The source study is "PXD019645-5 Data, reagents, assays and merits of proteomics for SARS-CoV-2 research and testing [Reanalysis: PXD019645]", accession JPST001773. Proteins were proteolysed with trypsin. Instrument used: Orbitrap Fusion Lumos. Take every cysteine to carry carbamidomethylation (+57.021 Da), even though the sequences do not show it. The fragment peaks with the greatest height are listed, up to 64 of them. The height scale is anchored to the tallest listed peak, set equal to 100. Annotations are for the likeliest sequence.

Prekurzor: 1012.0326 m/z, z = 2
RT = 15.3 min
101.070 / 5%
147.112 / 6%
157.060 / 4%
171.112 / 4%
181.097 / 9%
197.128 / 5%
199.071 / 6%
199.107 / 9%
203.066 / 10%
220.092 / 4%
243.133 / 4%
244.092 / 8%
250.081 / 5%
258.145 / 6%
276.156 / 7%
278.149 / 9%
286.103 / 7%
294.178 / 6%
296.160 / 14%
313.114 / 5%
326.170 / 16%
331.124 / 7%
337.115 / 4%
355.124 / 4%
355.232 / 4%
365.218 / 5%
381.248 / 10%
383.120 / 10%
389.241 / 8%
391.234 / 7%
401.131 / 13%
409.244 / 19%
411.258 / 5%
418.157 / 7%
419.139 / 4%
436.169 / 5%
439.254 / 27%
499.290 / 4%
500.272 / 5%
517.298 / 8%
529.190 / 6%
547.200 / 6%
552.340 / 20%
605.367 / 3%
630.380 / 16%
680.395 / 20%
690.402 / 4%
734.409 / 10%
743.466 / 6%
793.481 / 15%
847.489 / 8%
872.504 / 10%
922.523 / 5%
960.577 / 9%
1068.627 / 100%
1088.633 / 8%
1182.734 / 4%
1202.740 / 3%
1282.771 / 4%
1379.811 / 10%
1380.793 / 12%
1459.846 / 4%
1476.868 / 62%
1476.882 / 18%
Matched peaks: 147.112: y1, 276.156: y2, 389.241: y3, 517.298: y4, 630.380: y5, 743.466: y6, 872.504: y7, 1068.627: y9, 1282.771: y11, 1379.811: y12, 690.402: y12++, 1476.868: y13, 419.139: b4, 547.200: b5, 258.145: y2-H2O, 499.290: y4-H2O, 500.272: y4-NH3, 1459.846: y13-NH3, 199.071: b2-H2O, 286.103: b3-H2O, 401.131: b4-H2O, 529.190: b5-H2O, 171.112: int PT-CO, 181.097: int PT-H2O, 197.128: int PV, 199.107: int PT, 203.066: int SD, 243.133: int EI, 244.092: int DQ, 278.149: int PPT-H2O, 296.160: int PPT, 313.114: int SDQ-H2O, 326.170: int PVE, 331.124: int SDQ, 355.232: int ILQ, 409.244: int PPTI, 411.258: int TIPV, 418.157: int SSDQ, 439.254: int IPVE, 552.340: int PVEIL, 605.367: int PPTIPV, 680.395: int PVEILQ, 101.070: immonium Q
Likeliest peptide: ESSDQPPTIPVEILQLEK
Certainty: 0.99
Mods: none
Matched intensity: 77%
Bond coverage: 12 of 17
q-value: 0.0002
Order taken from the database: E1-D4, T8-I9, P10-V11